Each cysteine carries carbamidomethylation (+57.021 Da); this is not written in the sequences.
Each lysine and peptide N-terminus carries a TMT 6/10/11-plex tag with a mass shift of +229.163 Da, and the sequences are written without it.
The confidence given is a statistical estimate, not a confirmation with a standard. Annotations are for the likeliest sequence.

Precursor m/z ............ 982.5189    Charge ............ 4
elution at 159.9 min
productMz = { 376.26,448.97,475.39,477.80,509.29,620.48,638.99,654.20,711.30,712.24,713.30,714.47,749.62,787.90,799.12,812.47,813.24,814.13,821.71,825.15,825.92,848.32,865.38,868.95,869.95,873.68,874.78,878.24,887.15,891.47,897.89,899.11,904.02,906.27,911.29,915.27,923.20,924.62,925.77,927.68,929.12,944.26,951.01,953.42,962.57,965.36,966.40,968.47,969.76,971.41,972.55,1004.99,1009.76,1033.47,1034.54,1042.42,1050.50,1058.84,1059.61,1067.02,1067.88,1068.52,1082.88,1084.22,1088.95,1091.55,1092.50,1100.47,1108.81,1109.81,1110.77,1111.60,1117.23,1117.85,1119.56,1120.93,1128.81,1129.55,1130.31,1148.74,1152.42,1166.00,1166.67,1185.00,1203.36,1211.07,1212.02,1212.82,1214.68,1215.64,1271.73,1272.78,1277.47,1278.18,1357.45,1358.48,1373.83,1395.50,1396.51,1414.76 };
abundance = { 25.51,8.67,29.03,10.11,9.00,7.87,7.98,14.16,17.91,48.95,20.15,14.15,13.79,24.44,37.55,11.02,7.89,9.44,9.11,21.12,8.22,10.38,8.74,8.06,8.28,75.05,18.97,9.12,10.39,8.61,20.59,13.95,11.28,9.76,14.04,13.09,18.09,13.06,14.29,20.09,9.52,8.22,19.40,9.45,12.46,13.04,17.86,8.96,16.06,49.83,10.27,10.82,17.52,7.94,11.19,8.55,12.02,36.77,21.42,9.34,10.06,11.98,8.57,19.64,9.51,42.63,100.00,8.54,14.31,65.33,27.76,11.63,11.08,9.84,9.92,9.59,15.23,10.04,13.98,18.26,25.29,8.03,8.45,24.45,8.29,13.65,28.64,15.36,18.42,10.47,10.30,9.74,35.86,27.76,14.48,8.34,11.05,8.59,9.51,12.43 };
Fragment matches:
873.68 → y13(2+)
712.24 → b5
1091.55 → b19(2+)
799.12 → b14(2+)
475.39 → y2
376.26 → y1
897.89 → b16(2+)
713.30 → b5 13C
1214.68 → b10
1148.74 → y8
1357.45 → y22(2+)
1034.54 → y7
953.42 → b8
1067.02 → y16(2+)
1100.47 → b9
1166.00 → y18(2+)
Sequences that fit: {"AANPEIAGFNPDAVVVCQVPQLQMNPAEYVVK": "90%"}
Modifications: only the fixed ones
Calculated mass: 3926.0476 Da
Mass error: -0.3 ppm
Bond coverage: 11 of 31
Organism: Paratrimastix pyriformis
Stretches of unproven order: A1-E5, I6-G8, P11-V14, C17-V19, P20-M24, P26-V30

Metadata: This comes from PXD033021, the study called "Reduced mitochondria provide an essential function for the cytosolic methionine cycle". Sample from Paratrimastix pyriformis. Recorded for this sample: material: cells; tmt channels: differential centrifugation subcellular fractions (LOPIT). The proteins were cleaved with trypsin. Instrument and fragmentation method: Orbitrap Fusion, CID. Expect fragment mass errors of up to 0.5 m/z.